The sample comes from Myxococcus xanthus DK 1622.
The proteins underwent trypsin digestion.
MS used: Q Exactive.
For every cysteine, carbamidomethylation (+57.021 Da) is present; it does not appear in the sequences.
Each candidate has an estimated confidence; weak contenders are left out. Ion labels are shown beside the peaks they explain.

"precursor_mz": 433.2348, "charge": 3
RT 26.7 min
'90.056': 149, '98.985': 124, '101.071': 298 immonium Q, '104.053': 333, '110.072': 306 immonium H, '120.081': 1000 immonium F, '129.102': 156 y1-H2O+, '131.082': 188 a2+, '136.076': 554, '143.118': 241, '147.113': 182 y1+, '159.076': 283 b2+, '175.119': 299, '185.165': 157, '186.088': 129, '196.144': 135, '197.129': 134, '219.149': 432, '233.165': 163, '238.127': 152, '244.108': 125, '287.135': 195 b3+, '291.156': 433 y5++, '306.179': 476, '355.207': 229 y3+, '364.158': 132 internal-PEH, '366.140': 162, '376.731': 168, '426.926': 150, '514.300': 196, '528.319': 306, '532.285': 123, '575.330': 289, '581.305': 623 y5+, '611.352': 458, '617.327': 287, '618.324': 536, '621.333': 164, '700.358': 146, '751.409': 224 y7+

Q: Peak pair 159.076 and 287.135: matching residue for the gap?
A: Here the gap is 128.059, a match for glutamine (Q) with its residue mass of 128.059.

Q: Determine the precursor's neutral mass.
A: Taking the proton mass 1.00728 off the m/z and then multiplying by 3 gives 1296.683 Da.

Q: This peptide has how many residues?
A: The peptide has 12 residues.

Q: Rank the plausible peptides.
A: TGQFIGLPEHAK 99%

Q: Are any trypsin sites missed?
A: There are none.

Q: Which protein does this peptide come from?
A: Acyltransferase domain protein (MXAN_1596, Q1DBX5), residues 157 to 168.

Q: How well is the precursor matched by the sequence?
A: Calc. m/z 433.2348, error 0.0 ppm.

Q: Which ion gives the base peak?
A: The annotation at m/z 120.081 is immonium F, which stands for the immonium ion of phenylalanine.